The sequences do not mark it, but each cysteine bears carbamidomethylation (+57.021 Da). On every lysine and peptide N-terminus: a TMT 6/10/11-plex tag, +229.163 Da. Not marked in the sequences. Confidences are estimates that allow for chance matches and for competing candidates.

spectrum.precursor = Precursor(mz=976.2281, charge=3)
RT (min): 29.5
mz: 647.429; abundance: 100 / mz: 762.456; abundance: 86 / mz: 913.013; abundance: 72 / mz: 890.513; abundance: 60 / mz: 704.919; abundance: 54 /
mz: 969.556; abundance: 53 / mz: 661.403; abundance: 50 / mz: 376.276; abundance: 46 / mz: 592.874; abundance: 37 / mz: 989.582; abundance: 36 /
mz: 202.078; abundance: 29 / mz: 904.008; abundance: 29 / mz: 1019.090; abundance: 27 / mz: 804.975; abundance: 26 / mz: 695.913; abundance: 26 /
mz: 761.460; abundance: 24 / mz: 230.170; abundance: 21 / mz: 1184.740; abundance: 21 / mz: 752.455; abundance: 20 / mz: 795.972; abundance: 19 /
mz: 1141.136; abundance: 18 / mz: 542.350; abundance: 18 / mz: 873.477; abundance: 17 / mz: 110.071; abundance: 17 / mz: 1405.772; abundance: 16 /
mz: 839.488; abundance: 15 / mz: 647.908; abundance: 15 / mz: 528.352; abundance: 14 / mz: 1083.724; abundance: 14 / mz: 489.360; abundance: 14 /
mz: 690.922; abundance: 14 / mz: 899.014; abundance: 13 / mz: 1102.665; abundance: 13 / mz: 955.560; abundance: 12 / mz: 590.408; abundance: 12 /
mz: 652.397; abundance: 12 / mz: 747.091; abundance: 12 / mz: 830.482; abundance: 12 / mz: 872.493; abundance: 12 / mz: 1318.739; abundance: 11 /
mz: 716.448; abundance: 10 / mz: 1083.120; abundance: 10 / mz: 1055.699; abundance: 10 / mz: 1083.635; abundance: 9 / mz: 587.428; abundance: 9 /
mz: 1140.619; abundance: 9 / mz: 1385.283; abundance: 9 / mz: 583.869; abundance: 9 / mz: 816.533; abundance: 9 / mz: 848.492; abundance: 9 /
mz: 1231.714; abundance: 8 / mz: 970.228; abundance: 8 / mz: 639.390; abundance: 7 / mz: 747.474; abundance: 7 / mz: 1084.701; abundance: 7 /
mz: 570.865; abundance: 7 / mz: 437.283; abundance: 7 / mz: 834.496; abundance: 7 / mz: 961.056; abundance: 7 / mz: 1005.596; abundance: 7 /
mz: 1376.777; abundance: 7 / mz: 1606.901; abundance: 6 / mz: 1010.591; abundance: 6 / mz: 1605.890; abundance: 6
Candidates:
  KTQGPITHSLSSELVQN[Deamidated]GTIK (confidence 99%)
Mods: deamidation on N17 | Monoisotopic mass: 2925.6744 Da | Intensity explained: 78% | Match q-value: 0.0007 | Order taken from the database: T2-Q3, P5-I6
Peak labels: 647.43 -> y4; 762.46 -> y5; 913.01 -> b13(2+); 890.51 -> y6; 704.92 -> b9(2+); 969.56 -> b14(2+); 661.40 -> b8(2+); 376.28 -> y1; 592.87 -> b7(2+); 989.58 -> y7; 904.01 -> b13-H2O(2+); 1019.09 -> b15(2+); 804.98 -> b11(2+); 695.91 -> b9-H2O(2+); 761.46 -> b10(2+); 230.17 -> cleaved tag; 1184.74 -> b7; 752.46 -> b10-H2O(2+); 795.97 -> b11-H2O(2+); 542.35 -> b6(2+); 110.07 -> Imm-H; 1405.77 -> y11; 839.49 -> b12-H2O(2+); 489.36 -> y2; 1102.67 -> y8; 590.41 -> y3; 652.40 -> b8-H2O(2+); 1318.74 -> y10; 1083.12 -> b16(2+); 587.43 -> b1; 583.87 -> b7-H2O(2+); 816.53 -> b3; 848.49 -> b12(2+); 1231.71 -> y9; 970.23 -> precursor-H2O(3+); 437.28 -> b4(2+); 1606.90 -> y13 M+1; 1605.89 -> y13

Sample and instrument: The analysed material came from Chryseobacterium sp. P567. Cells lysed in 8 M urea/1% SDS with sonication, BCA quantified, reduced, alkylated, digested; peptides TMT-labelled, pooled, fractionated by high-pH C18 UPLC; fractions analysed on Orbitrap Exploris 480. The peptides result from digestion with trypsin. MS instrument: Orbitrap Exploris 480 | fragmentation: HCD.